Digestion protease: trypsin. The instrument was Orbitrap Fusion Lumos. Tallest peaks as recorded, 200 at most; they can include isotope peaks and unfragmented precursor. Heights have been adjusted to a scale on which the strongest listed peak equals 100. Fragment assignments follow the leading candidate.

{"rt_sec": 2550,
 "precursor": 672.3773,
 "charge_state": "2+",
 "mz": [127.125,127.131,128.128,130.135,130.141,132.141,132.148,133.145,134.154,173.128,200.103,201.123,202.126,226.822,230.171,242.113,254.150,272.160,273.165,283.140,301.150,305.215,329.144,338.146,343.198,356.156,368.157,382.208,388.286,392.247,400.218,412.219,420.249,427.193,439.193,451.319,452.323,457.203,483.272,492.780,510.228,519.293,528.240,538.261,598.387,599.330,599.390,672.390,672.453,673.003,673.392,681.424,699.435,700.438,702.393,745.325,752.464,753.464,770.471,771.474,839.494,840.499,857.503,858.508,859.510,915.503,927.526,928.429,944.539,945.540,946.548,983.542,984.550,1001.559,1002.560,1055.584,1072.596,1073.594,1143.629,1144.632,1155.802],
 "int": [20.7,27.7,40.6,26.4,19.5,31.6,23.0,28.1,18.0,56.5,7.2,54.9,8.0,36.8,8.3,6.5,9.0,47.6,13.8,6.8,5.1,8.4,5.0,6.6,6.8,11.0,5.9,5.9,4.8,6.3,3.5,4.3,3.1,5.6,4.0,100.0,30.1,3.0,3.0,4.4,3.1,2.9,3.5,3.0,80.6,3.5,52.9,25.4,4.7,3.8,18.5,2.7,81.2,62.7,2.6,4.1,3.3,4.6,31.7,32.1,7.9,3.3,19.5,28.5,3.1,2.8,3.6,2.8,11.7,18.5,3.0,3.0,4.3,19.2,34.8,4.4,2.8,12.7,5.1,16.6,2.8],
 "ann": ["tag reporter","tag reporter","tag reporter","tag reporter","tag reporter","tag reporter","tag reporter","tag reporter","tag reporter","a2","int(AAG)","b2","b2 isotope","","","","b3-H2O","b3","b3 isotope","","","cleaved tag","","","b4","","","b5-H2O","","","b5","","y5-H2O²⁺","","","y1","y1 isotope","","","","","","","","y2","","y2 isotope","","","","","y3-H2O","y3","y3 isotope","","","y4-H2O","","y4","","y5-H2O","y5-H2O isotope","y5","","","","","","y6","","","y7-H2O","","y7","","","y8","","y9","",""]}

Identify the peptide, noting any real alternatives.
* TVAAGSSATFK[+304.2071], probability 99%